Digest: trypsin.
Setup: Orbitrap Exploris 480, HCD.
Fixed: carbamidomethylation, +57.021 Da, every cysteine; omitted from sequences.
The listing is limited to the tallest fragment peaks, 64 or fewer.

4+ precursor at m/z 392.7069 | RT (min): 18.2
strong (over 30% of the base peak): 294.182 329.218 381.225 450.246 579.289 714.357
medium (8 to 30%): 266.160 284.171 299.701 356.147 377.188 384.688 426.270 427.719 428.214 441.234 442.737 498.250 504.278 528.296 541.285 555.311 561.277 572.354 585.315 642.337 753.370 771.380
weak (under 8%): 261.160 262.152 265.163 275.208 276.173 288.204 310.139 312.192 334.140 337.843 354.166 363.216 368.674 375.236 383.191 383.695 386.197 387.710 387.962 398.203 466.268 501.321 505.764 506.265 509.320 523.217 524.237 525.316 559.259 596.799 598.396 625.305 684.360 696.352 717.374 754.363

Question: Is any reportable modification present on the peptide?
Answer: Modifications to report: none.

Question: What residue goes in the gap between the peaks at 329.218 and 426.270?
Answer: Measured gap 97.052 versus residue mass 97.053: a match to proline (P).

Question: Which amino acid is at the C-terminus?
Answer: Lysine, i.e. K.

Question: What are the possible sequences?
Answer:
1) KLSPEEIENFPHK | 99%

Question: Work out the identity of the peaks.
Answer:
- 381.225: y3
- 329.218: b3
- 771.380: y6
- 642.337: y5
- 377.188: y6-18^2
- 426.270: b4
- 284.171: y2
- 442.737: y7^2
- 555.311: b5
- 528.296: y4
- 753.370: y6-18
- 266.160: y2-18
- 498.250: y8-18^2
- 356.147: int. PEE
- 625.305: y5-17
- 363.216: y3-18
- 684.360: b6
- 386.197: y6^2
- 754.363: y6-17
- 312.192: b3-17

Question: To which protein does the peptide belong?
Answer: Protein phosphatase 1 (pph1, Q1DAQ0), residues 158 to 170.

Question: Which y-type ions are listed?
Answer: y2, y3, y4, y5, y6 and y7.